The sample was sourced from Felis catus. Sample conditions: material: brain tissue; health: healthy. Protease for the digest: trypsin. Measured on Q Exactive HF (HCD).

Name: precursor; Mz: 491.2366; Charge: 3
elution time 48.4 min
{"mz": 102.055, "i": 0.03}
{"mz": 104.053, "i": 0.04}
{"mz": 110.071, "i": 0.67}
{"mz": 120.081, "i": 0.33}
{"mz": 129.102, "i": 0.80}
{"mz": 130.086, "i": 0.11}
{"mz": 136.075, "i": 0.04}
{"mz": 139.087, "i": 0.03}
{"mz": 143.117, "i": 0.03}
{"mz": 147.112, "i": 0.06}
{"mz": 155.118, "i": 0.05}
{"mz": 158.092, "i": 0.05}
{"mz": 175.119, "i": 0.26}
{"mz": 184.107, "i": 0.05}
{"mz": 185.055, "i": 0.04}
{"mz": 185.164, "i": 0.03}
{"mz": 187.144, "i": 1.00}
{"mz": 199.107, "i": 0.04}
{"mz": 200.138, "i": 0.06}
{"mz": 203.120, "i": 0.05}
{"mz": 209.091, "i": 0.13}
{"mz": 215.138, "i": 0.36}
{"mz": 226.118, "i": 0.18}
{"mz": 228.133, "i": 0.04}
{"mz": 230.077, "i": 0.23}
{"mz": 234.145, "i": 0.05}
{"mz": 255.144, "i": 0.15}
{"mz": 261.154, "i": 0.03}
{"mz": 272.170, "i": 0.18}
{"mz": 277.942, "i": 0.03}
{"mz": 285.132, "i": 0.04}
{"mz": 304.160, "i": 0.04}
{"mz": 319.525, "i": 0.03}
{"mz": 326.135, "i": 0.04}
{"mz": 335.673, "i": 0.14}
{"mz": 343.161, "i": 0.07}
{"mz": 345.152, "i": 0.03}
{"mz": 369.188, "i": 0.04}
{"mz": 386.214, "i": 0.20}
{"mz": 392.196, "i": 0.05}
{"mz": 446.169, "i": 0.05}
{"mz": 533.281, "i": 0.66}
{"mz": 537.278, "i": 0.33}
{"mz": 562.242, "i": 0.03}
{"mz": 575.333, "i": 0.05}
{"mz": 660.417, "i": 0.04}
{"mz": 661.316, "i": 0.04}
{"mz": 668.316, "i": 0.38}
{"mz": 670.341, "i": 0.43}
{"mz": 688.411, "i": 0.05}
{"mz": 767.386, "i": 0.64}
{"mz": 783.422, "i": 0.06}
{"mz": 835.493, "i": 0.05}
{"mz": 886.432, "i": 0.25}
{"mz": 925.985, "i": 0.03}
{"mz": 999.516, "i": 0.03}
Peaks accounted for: immonium H (110.07), immonium F (120.08), y1-NH3 (158.09), y1 (175.12), internal NL-CO (200.14), b2-H2O (226.12), internal NL (228.13), internal DN (230.08), y2-NH3 (255.14), y2 (272.17), b5-NH3²⁺ (285.13), y5²⁺ (335.67), internal DNL (343.16), b6²⁺ (345.15), y3-NH3 (369.19), y3 (386.21), internal DNLC (446.17), y4 (533.28), y5 (670.34), y6 (783.42), y7 (886.43), y8 (999.52)
Best match: DKDNLCLHFNPR
Assignment confidence: fairly confident
Not ruled out: KDDNLCLHFNPR (doubtful)
The order of two neighbouring residues is in doubt.
Modifications: none; Theoretical neutral mass: 1470.7038 Da; Precursor mass error: -10.7 ppm; Matched intensity: 46%; Source protein: Galectin (LGALS1, A0ABI8A295); Location: 103-114; Observed mass: 1470.688 Da